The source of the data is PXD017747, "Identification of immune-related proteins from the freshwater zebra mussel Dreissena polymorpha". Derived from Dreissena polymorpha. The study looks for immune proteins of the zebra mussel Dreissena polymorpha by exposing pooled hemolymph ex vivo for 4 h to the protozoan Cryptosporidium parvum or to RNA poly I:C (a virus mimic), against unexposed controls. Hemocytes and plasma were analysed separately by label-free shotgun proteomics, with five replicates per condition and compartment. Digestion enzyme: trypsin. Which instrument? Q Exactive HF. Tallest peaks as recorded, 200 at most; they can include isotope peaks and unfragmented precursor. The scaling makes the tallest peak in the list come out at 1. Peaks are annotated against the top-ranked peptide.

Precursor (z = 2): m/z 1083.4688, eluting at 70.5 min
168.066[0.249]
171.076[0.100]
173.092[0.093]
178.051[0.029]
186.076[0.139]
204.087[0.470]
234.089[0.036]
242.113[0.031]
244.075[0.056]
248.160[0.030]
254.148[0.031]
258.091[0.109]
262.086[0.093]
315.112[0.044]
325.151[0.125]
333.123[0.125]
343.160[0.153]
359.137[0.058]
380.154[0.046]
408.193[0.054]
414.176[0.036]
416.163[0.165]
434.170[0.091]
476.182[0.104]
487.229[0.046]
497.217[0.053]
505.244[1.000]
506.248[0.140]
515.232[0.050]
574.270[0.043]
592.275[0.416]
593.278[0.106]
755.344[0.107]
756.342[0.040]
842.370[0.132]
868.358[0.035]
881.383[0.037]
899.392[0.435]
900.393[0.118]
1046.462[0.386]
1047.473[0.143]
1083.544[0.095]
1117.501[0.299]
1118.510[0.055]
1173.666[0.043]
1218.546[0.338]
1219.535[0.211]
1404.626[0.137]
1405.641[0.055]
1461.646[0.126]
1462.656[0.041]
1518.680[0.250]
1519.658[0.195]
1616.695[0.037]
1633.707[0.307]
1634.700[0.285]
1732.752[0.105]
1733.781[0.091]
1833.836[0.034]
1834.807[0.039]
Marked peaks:
173.092,b2+
234.089,int(C[Carbamidomethyl]T-CO)
244.075,int(C[Carbamidomethyl]T-H2O)
248.160,y2+
258.091,int(PC[Carbamidomethyl])
262.086,int(C[Carbamidomethyl]T)
315.112,b3-H2O+
333.123,b3+
359.137,int(PC[Carbamidomethyl]T)
408.193,y3+
416.163,b4-H2O+
434.170,b4+
476.182,int(C[Carbamidomethyl]TVD)
487.229,y4-H2O+
505.244,y4+
506.248,y4+ isotope
515.232,b5-H2O+
574.270,y5-H2O+
592.275,y5+
593.278,y5+ isotope
755.344,y6+
756.342,y6+ isotope
842.370,y7+
881.383,y8-H2O+
899.392,y8+
900.393,y8+ isotope
1046.462,y9+
1047.473,y9+ isotope
1117.501,y10+
1118.510,y10+ isotope
1218.546,y11+
1404.626,y12+
1405.641,y12+ isotope
1461.646,y13+
1462.656,y13+ isotope
1518.680,y14+
1633.707,y15+
1634.700,y15+ isotope
1732.752,y16+
Candidates, best first:
* TAC[Carbamidomethyl]TVDGGWTAFGSYSPC[Carbamidomethyl]TK (99%)
Modifications: carbamidomethylation on C3 and carbamidomethylation on C18
Formula: C93H136N24O32S2
Calculated mass: 2164.9194 Da
Matched intensity: 74%
Cleavages seen: 17 of 19
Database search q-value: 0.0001
Observed mass: 2164.923 Da
Residues whose order the peaks leave open: T1-A2, T19-K20